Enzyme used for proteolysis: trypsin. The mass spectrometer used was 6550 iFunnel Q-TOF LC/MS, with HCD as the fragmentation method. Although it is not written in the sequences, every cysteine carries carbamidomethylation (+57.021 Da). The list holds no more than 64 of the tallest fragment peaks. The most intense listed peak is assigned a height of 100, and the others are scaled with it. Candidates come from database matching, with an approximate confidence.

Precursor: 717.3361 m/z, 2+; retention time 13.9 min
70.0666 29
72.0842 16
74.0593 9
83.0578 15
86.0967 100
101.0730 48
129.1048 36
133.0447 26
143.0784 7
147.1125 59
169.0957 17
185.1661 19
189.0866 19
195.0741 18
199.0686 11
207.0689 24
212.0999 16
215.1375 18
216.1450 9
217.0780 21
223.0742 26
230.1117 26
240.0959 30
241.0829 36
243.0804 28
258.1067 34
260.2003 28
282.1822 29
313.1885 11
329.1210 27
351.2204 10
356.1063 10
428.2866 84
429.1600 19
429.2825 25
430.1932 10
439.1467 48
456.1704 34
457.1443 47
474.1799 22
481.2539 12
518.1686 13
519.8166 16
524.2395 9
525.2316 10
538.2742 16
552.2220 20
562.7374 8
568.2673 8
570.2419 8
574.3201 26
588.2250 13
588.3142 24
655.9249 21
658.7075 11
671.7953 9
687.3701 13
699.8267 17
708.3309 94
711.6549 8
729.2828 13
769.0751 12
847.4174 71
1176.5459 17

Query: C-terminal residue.
Lysine (K)

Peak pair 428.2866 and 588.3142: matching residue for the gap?
Delta = 160.0276; match: cysteine (C) with carbamidomethylation (residue mass 160.0306).

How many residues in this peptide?
12 amino acid residues.

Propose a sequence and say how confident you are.
QEDTICVCPALK (99%)

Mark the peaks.
70.0666 -> imm P, 74.0593 -> imm T, 86.0967 -> imm L/I, 147.1125 -> y1, 169.0957 -> internal PA, 215.1375 -> internal TI, 230.1117 -> a2, 240.0959 -> b2-H2O, 241.0829 -> b2-NH3, 258.1067 -> b2, 260.2003 -> y2, 282.1822 -> internal PAL, 356.1063 -> b3-NH3, 428.2866 -> y4, 456.1704 -> b4-H2O, 474.1799 -> b4, 570.2419 -> b5-NH3, 588.3142 -> y5, 708.3309 -> precursor-H2O++, 729.2828 -> b6-H2O, 847.4174 -> y7

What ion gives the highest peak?
The peak at m/z 86.0967 comes from imm L/I, that is, the immonium ion of leucine or isoleucine.

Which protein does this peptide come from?
Bifunctional inhibitor/plant lipid transfer protein/seed storage helical domain-containing protein (BOLC8T48701H, A0A3P6GH33), residues 41 to 52.

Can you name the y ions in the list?
y1, y2, y4, y5 and y7.